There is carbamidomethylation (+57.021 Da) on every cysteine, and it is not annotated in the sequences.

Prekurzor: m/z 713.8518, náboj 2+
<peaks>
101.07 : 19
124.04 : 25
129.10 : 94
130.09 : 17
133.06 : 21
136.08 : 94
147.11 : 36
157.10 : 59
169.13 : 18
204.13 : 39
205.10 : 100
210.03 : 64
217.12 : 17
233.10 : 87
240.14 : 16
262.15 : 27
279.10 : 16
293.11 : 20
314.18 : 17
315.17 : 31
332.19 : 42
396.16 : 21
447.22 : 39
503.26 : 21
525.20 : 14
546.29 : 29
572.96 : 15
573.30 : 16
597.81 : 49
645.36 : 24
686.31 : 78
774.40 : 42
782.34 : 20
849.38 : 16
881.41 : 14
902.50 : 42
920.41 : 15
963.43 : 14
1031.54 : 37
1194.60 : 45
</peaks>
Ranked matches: {"TMYEKEVVDQGK": 0.99}
Elemental formula: C61H99N15O22S; Calculated monoisotopic mass: 1425.6810 Da; Precursor error: +5.6 ppm; Intensity explained: 69%; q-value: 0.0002; Protein: Tubulin-specific chaperone A (NEMVEDRAFT_v1g184658, A7S1Y3); Protein positions: 27-38
Matched peaks: 101.07 [Imm-Q], 129.10 [y1-H2O+], 130.09 [y1-NH3+], 136.08 [Imm-Y], 147.11 [y1+], 204.13 [y2+], 205.10 [a2+], 233.10 [b2+], 293.11 [int(YE)], 314.18 [y3-H2O+], 315.17 [y3-NH3+], 332.19 [y3+], 396.16 [b3+], 447.22 [y4+], 525.20 [b4+], 546.29 [y5+], 597.81 [y10++], 645.36 [y6+], 774.40 [y7+], 782.34 [b6+], 881.41 [b7+], 902.50 [y8+], 1031.54 [y9+], 1194.60 [y10+]

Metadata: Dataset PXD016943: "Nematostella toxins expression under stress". Source species: Nematostella vectensis. The sample: material: whole polyps (3 females pooled); strain: North Carolina population; treatment: control (20 °C, normal conditions). Proteins were digested with trypsin. For these measurements the instrument was Q Exactive and fragmentation was done by HCD.